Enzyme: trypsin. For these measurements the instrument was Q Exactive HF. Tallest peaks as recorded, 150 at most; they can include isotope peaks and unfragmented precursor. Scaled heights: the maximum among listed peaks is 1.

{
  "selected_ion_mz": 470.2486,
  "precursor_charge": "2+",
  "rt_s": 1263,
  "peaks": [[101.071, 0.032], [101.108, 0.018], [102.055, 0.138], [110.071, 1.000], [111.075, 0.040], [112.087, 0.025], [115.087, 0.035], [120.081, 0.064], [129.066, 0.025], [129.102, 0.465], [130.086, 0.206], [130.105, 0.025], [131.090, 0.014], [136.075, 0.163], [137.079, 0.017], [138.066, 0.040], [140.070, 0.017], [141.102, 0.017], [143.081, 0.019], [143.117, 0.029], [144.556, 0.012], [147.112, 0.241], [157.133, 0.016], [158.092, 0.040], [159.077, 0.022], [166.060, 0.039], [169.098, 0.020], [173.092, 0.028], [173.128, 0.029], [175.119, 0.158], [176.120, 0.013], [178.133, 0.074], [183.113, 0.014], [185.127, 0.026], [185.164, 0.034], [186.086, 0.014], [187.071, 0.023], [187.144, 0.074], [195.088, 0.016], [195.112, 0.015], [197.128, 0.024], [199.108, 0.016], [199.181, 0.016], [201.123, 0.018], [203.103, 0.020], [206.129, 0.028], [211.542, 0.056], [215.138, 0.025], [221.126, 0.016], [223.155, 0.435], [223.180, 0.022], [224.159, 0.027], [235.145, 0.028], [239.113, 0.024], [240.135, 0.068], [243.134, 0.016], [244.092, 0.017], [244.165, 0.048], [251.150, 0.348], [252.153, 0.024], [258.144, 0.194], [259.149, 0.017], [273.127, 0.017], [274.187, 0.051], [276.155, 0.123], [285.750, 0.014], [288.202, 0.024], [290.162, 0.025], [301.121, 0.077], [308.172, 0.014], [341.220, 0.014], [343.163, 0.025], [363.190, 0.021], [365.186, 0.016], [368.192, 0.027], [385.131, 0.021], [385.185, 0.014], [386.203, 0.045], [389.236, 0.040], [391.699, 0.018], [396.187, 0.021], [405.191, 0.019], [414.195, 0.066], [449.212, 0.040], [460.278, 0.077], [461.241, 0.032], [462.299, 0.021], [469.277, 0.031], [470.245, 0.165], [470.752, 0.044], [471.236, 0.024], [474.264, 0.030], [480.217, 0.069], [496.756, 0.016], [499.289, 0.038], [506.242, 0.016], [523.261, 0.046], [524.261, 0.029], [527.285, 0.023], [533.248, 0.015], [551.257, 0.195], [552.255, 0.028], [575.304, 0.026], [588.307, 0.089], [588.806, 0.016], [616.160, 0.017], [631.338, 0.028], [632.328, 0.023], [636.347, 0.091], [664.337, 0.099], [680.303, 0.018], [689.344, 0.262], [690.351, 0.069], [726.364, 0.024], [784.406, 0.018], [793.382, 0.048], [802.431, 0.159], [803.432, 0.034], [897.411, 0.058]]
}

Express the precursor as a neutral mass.
M = (m/z − 1.00728) × 2 = 938.483 Da.

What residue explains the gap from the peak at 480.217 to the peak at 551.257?
The distance between the peaks is 71.040, which fits the residue mass of alanine (A), 71.037.

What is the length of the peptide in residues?
9 residues in total.

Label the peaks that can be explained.
147.112,y1 +K
276.155,y2 +E
389.236,y3 +L
460.278,y4 +A
575.304,y5 +D
632.328,y6 +G
689.344,y7 +G
802.431,y8 +I
251.150,b2 +HI
308.172,b3 +G
365.186,b4 +G
480.217,b5 +D
551.257,b6 +A
664.337,b7 +L
793.382,b8 +E
129.102,y1-H2O
130.086,y1-NH3
258.144,y2-H2O
784.406,y8-H2O
290.162,b3-H2O
533.248,b6-H2O
223.155,a2
523.261,a6
636.347,a7
461.241,prec-H2O++
470.245,prec++
157.133,int. AL-CO
159.077,int. DA-CO
185.127,int. AL
187.071,int. DA
215.138,int. LE-CO
243.134,int. LE
244.092,int. GDA
343.163,int. IGGD
101.108,K immonium
102.055,E immonium
110.071,H immonium
111.075,H immonium isotope
130.105,y1-H2O isotope
131.090,y1-NH3 isotope
224.159,a2 isotope
252.153,b2 isotope
259.149,y2-H2O isotope
524.261,a6 isotope
552.255,b6 isotope
690.351,y7 isotope
803.432,y8 isotope

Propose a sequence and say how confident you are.
HIGGDALEK (0.99)

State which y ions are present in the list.
y1, y2, y3, y4, y5, y6, y7 and y8.

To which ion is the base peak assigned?
m/z 110.071 is assigned as H immonium, that is, the immonium ion of histidine.